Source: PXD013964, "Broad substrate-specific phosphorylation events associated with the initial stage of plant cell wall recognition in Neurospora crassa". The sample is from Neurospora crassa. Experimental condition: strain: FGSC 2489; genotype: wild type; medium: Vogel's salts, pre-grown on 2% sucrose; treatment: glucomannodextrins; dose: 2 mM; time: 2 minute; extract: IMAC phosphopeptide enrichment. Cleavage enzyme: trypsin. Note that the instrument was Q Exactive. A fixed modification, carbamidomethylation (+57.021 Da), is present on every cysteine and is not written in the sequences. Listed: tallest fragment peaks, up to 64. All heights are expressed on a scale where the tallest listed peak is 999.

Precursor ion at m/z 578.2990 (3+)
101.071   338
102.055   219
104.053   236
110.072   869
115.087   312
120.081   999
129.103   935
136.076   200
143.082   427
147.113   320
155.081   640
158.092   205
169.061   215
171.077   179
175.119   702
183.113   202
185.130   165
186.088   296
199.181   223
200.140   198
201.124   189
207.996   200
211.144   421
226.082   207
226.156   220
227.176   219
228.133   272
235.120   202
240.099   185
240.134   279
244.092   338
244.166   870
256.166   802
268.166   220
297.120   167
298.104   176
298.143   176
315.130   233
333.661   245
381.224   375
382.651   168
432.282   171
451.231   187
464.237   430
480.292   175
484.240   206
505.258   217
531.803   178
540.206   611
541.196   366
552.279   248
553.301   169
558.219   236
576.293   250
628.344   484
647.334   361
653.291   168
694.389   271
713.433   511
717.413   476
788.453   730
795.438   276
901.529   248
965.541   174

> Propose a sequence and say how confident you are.
QGEQDIPGLTDVVHPK
Confidence: 99%

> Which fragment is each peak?
129.103 [y1-H2O], 244.166 [y2], 110.072 [imm. H], 540.206 [b5-H2O], 381.224 [y3], 541.196 [b5-NH3], 101.071 [a1], 147.113 [y1], 186.088 [b2], 795.438 [y7], 694.389 [y6], 558.219 [b5], 315.130 [b3], 268.166 [int. IPG], 226.156 [y2-H2O], 102.055 [imm. E], 169.061 [b2-NH3], 484.240 [int. PGLTD], 158.092 [a2], 451.231 [int. DVVH], 531.803 [y10 2+], 298.104 [b3-NH3], 480.292 [y4], 965.541 [y9], 653.291 [b6-H2O], 297.120 [b3-H2O]

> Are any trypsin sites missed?
Missed cleavages: none.

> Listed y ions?
y1, y2, y3, y4, y6, y7, y9 and y10.

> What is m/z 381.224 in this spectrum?
What appears at m/z 381.224 is y3, namely the last 3 residues (HPK), charge 1+.